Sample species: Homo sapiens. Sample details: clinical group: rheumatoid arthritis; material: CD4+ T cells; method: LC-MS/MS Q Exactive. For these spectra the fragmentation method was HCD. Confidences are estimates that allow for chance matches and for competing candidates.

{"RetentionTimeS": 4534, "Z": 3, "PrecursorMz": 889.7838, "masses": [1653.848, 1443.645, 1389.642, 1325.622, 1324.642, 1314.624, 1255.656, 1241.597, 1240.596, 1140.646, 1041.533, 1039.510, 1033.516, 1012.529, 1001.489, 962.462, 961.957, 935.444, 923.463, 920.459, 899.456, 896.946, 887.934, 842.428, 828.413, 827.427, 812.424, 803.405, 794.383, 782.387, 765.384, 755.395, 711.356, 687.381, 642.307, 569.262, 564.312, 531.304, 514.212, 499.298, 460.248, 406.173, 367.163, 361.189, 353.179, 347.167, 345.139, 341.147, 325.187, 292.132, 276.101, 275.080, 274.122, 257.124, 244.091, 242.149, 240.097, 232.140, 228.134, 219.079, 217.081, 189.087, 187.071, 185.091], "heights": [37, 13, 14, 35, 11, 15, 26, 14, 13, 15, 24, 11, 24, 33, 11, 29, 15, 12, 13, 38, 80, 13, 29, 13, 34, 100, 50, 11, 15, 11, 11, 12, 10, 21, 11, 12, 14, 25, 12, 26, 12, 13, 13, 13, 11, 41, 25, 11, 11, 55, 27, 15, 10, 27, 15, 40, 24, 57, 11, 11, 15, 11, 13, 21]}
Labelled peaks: y4 at 499.298 | y7 +PTD at 812.424 | y8 +S at 899.456 | y9 +L at 1012.529 | y10 +K at 1140.646 | y11 +D at 1255.656 | y15 at 1653.848 | y15^2 at 827.427 | y16^2 +W at 920.459 | y18^2 +Q[+0.9840]L at 1041.533 | b2 +SE at 217.081 | b3 +Q at 345.139 | b7 at 828.413 | b5-NH3 at 569.262 | a2 at 189.087 | int. NLP at 325.187 | int. PSDVD at 514.212 | int. PSDVDK at 642.307
Top hit: SEQQLQ[+0.9840]LWPSDVDKLSPTDNLPR (likely); else SEQQLQLWPSDVDKLSPTDNLPR picked at isotope +1 (long shot); else SEQQ[+0.9840]LQLWPSDVDKLSPTDNLPR (long shot)
Species: Homo sapiens
Neutral mass: 2666.330 Da